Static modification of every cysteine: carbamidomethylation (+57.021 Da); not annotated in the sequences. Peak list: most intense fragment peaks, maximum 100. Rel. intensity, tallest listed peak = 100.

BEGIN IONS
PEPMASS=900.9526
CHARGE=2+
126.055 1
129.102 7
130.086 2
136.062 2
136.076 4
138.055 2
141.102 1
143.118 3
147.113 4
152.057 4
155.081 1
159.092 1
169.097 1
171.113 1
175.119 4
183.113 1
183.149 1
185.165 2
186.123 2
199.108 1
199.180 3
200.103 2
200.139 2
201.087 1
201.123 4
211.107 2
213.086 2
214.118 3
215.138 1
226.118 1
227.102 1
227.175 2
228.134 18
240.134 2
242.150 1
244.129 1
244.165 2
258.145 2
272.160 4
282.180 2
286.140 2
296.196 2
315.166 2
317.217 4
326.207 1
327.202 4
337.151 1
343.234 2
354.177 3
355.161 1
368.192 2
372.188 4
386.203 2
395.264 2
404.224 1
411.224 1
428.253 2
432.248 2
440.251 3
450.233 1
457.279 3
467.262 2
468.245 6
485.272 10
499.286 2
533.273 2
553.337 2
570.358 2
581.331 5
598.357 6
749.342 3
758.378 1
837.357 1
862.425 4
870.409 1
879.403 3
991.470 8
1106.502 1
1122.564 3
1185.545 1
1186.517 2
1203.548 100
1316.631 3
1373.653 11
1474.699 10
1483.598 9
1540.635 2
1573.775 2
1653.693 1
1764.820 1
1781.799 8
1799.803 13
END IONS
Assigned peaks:
* 175.119 = y(1) +R
* 404.224 = y(3) +QT
* 533.273 = y(4) +E
* 749.342 = y(6) +SE
* 862.425 = y(7) +L
* 991.470 = y(8) +E
* 1106.502 = y(9) +D
* 1203.548 = y(10) +P
* 1316.631 = y(11) +I
* 1373.653 = y(12) +G
* 1474.699 = y(13) +T
* 1573.775 = y(14) +V
* 228.134 = b(2) +IN
* 327.202 = b(3) +V
* 428.253 = b(4) +T
* 485.272 = b(5) +G
* 598.357 = b(6) +I
* 1185.545 = y(10)-H2O
* 1186.517 = y(10)-NH3
* 211.107 = b(2)-NH3
* 411.224 = b(4)-NH3
* 467.262 = b(5)-H2O
* 468.245 = b(5)-NH3
* 581.331 = b(6)-NH3
* 1122.564 = b(11)-NH3
* 200.139 = a(2)
* 457.279 = a(5)
* 570.358 = a(6)
* 143.118 = GI-CO internal
* 171.113 = GI internal
* 183.113 = VT-H2O internal
* 186.123 = NV-CO internal
* 201.123 = VT internal
* 213.086 = PD internal
* 214.118 = NV internal
* 240.134 = VTG-H2O internal
* 258.145 = VTG internal
* 272.160 = TGI internal
* 315.166 = NVT internal
* 372.188 = NVTG internal
First choice: INVTGIPDELSEEQTR
Confidence in the match: high
Other candidates: none
PTMs: none
Mass error: +0.3 ppm
Bonds covered: 12 of 15
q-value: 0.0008
Protein: N-myc-interactor (Nmi, O35309)
Residues: 160-175
Residues whose order the peaks leave open: I1-N2, S11-E12, Q14-T15

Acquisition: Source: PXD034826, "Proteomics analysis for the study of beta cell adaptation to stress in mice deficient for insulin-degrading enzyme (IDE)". The biological source of the sample is Mus musculus. Conditions of this sample: strain: NOD; material: pancreatic islets. Proteins were digested with trypsin. Data acquired on timsTOF. Processing: isotope clusters collapsed and converted to charge 1; other peaks left as measured.